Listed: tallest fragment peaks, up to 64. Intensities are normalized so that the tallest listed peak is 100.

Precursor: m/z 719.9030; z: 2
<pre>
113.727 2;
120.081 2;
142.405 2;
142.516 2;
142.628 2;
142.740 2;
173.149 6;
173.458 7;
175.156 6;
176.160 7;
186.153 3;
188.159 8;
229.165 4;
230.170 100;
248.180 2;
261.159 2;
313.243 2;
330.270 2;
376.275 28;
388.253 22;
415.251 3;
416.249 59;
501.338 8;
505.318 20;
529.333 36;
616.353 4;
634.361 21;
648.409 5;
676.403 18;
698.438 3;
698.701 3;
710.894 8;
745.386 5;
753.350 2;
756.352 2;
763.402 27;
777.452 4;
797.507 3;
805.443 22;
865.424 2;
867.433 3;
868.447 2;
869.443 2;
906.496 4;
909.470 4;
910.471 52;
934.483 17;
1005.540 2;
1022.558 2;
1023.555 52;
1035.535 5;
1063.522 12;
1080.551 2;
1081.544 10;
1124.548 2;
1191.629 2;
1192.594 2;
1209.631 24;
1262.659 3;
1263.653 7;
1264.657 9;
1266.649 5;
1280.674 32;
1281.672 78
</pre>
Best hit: [TMT6plex]-WLFEEEK[TMT6plex] (0.99)
PTMs: a TMT 6/10/11-plex tag on the N-terminus and a TMT 6/10/11-plex tag on K7
Formula: C63[13C]8H105N11[15N]2O18
Intensity explained: 67%
Cleavages seen: 6 of 6
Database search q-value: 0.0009
Protein: (thale cress) hypothetical protein (At3g20680, A0A384KMG1)
Location: 226-232
Protein's organism: Arabidopsis thaliana
Precursor neutral mass: 1437.791 Da
Order not fixed by the main ion series: none
Fragment annotation:
376.275  y1
505.318  y2
634.361  y3
763.402  y4
910.471  y5
1023.555  y6
416.249  b1
529.333  b2
676.403  b3
805.443  b4
934.483  b5
1063.522  b6
616.353  y3-H2O
745.386  y4-H2O
1005.540  y6-H2O
388.253  a1
501.338  a2
648.409  a3
777.452  a4
906.496  a5
1035.535  a6
710.894  precursor-H2O 2+
261.159  LF internal
120.081  imm F
230.170  intact tag

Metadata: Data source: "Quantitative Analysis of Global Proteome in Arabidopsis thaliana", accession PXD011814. Species sampled: Arabidopsis thaliana. The digest was prepared with trypsin. Precursors were fragmented using HCD; instrument: Q Exactive.